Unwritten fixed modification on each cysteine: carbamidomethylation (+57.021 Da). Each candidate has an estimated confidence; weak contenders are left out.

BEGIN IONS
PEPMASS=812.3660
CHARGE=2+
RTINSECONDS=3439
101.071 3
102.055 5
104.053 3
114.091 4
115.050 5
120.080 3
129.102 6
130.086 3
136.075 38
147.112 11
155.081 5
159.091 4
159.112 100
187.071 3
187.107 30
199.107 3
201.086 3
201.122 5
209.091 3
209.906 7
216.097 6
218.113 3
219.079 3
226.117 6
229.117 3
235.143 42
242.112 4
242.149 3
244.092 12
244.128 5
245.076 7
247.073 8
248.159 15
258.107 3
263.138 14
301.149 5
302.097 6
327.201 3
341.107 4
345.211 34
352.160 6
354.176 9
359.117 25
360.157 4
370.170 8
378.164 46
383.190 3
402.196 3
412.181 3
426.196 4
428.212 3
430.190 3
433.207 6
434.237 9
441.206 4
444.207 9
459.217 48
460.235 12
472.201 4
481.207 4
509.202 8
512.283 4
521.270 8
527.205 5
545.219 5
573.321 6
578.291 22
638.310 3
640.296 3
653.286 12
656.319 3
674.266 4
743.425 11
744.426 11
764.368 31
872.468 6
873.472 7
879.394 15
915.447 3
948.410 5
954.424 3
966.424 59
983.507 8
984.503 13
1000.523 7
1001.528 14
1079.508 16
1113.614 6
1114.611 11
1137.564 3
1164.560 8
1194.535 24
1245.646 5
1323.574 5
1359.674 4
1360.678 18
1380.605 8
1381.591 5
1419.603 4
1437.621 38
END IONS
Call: SVGGEDISDWGSWTK - secure
Mods: none
Calculated mass: 1622.7213 Da
Precursor error: -2.4 ppm
Intensity explained: 50%
Cleavages seen: 13 of 14
Protein match: UPF0577 protein KIAA1324-like (LOC116295656, A0A6P8HVN7)
Observed mass: 1622.717 Da
Termini: one end was not made by the enzyme
Residues whose order the peaks leave open: S1-V2
Fragment ions: 102.055 immonium E, 115.050 int GG, 129.102 y1-H2O, 130.086 y1-NH3, 147.112 y1, 159.091 immonium W, 159.112 a2, 187.071 int GE, 187.107 b2, 201.122 int IS, 226.117 b3-H2O, 229.117 int DI, 244.092 int GGE, 244.128 b3, 245.076 int ED, 248.159 y2, 301.149 b4, 302.097 int GED, 359.117 int GGED, 402.196 a5, 412.181 b5-H2O, 430.190 b5, 434.237 y3, 521.270 y4, 527.205 b6-H2O, 545.219 b6, 578.291 y5, 640.296 b7-H2O, 653.286 y11-H2O²⁺, 764.368 y6, 879.394 y7, 948.410 y8-H2O, 966.424 y8, 1079.508 y9, 1194.535 y10, 1323.574 y11, 1380.605 y12, 1419.603 y13-H2O, 1437.621 y13

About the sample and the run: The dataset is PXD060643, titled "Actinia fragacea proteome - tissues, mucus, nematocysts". Source species: Actinia fragacea. Sample details: extract: SDT buffer protein extract, trypsin digest. Digestion enzyme: trypsin. Recorded with HCD fragmentation (instrument: Q Exactive HF).